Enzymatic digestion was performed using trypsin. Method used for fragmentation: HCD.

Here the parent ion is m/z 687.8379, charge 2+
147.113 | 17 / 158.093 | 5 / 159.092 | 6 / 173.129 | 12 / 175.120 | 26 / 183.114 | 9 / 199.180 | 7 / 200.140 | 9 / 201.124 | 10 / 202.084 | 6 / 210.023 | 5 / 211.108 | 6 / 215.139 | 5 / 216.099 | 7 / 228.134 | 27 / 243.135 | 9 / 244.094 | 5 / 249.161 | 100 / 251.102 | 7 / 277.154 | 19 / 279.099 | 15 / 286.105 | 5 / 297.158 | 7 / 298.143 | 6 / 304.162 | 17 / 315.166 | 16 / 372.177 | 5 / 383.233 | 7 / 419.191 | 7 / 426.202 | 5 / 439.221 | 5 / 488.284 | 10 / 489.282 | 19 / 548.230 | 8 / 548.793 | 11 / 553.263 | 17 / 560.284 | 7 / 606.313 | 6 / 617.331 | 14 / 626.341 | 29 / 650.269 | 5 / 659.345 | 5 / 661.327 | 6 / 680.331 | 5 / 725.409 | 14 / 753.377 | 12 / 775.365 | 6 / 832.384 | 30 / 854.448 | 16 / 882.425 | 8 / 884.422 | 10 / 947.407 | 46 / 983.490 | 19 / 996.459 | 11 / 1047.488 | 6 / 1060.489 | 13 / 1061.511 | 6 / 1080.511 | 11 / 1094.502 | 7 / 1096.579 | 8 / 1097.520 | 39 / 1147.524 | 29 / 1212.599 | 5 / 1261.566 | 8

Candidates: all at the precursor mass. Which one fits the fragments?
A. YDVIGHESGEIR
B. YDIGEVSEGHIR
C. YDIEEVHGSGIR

Option C, YDIEEVHGSGIR.

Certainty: firm
Fragment annotation:
175.120 y1
489.282 y5
626.341 y6
725.409 y7
854.448 y8
983.490 y9
1096.579 y10
548.793 y10 2+
606.313 y11 2+
279.099 b2
650.269 b5
158.093 y1-NH3
251.102 a2
202.084 internal-GSG
315.166 internal-GSGI
372.177 internal-IEE